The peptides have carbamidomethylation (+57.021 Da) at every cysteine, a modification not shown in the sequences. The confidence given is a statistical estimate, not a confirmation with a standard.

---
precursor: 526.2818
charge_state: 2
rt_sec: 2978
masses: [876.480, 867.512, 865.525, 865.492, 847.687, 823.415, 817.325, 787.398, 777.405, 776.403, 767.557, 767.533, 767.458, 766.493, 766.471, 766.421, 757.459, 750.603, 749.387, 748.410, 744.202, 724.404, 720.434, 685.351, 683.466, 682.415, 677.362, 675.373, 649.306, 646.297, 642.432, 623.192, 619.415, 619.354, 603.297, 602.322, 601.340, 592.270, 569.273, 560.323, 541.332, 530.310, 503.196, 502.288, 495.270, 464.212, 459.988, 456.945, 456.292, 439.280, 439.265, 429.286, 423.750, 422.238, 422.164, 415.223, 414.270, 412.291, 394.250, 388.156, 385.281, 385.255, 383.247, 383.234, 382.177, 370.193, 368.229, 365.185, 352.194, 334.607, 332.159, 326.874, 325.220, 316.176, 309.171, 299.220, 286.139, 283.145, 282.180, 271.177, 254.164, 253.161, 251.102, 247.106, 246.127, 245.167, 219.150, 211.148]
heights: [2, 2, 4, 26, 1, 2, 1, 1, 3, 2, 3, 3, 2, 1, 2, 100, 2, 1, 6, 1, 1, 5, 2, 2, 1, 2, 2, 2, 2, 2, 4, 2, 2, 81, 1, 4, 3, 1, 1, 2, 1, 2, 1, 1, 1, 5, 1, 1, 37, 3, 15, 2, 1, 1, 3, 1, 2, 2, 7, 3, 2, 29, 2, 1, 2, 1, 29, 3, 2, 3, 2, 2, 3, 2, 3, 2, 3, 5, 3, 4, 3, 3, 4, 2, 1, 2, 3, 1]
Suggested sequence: GEVFYAPIR (0.99)
Modifications: none | Elemental formula: C50H74N12O13 | Calculated mass: 1050.5498 Da | Precursor mass error: -0.7 ppm | Bonds covered: 5 of 8 | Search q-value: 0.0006 | Precursor neutral mass: 1050.549 Da | Order taken from the database: G1-E2, P7-R9
Fragment assignments:
385.255  y3
456.292  y4
619.354  y5
766.421  y6
865.492  y7
286.139  b3
271.177  y2-NH3
368.229  y3-NH3
439.265  y4-NH3
282.180  int(API)
332.159  int(YAP)
382.177  int(FYA)

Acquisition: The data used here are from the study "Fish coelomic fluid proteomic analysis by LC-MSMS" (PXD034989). The protease used was trypsin. Which instrument? timsTOF Pro.